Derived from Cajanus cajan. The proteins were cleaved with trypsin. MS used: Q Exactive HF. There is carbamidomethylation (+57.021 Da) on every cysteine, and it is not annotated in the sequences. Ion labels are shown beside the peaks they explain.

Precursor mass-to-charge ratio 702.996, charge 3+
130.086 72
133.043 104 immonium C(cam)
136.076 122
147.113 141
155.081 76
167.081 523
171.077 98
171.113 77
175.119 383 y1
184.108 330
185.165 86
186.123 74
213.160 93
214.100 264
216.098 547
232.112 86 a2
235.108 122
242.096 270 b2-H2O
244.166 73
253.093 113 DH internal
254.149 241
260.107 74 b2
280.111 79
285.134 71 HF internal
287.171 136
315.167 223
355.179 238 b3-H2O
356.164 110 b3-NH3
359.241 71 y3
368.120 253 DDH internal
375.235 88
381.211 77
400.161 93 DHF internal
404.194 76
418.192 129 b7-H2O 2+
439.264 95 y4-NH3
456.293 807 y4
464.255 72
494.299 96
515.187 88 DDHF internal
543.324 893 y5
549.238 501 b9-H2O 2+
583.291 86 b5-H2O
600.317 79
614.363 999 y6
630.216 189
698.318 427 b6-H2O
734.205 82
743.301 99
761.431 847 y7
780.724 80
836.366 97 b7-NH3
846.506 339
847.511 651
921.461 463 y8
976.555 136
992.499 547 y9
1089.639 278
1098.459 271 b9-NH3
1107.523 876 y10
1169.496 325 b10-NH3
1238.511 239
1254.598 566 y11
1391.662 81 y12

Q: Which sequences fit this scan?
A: QMLIDDHFDACFASPLAR
Match confidence: near certain, 99%
Probably co-isolated: SGAVLEPGVVLSFK [z=2] - 147.113: y1 | 216.098: b3 | 315.167: b4 | 381.211: y3 | 494.299: y4 | 846.506: y8